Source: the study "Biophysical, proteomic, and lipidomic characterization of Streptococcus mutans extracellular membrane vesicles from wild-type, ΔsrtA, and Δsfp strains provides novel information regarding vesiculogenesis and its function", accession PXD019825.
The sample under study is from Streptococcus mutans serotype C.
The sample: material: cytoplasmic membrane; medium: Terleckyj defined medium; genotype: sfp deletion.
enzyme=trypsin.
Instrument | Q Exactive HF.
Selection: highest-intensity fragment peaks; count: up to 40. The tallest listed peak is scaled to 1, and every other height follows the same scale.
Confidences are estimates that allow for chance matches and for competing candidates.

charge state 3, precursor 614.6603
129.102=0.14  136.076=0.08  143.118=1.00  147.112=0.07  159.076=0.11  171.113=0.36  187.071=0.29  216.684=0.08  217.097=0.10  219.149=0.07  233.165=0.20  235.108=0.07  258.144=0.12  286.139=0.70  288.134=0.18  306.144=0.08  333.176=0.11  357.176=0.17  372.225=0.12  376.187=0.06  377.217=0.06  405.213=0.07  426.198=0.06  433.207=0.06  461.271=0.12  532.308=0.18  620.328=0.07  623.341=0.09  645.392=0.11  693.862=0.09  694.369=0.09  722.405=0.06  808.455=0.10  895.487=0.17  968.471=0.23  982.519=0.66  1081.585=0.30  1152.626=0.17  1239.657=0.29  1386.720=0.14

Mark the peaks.
147.112: y1 +K, 333.176: y3 +GE, 461.271: y4 +K, 532.308: y5 +A, 645.392: y6 +L, 808.455: y7 +Y, 895.487: y8 +S, 982.519: y9 +S, 1081.585: y10 +V, 1152.626: y11 +A, 1239.657: y12 +S, 620.328: y12^2, 1386.720: y13 +F, 693.862: y13^2, 171.113: b2 +AV, 286.139: b3 +D, 357.176: b4 +A, 129.102: y1-H2O, 143.118: a2, 258.144: a3, 159.076: int(SA), 187.071: int(DA), 217.097: int(FS-H2O), 235.108: int(FS), 288.134: int(FSA-H2O), 306.144: int(FSA), 405.213: int(AVFS), 433.207: int(DAVF), 136.076: imm. Y, 694.369: y13^2 iso1

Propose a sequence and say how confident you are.
AVDAVFSAVSSYLAKGEK
ID confidence: 99%

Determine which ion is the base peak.
m/z 143.118, ion a2, the first 2 residues (AV), charge 1+, minus CO.